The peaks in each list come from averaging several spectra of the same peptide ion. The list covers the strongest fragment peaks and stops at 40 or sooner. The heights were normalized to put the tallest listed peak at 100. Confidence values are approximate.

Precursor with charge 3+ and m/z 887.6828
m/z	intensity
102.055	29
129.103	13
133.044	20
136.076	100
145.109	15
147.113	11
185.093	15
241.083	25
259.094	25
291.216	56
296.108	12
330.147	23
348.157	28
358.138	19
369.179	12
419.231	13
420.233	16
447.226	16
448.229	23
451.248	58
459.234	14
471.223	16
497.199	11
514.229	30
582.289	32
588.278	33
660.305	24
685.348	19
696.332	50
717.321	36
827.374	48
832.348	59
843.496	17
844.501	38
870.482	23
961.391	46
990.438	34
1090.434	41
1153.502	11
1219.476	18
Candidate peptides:
1. (itraq4)-AENEEDEEEEC(cam)YYMNMC(cam)K(itraq4) (very strong, 99%)
Formula: C102[13C]6H161N25[15N]2O43S4 | Bonds covered: 14 of 17 | Stretches of unproven order: A1-N3, E10-C11
Labelled peaks: Y immonium 136.076; b6 832.348; y2 451.248; y1 291.216; y4 696.332; y5 827.374; b7 961.391; b8 1090.434; b5 717.321; y6 990.438; b4 588.278; y3 582.289; E immonium 102.055; int(EE-H2O) 241.083; int(EE) 259.094; C(cam) immonium 133.044; b9 1219.476; intact tag 145.109; b3 459.234; y7 1153.502

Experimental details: Sampled organism(s): Plasmodium falciparum. Peptides were fragmented with HCD.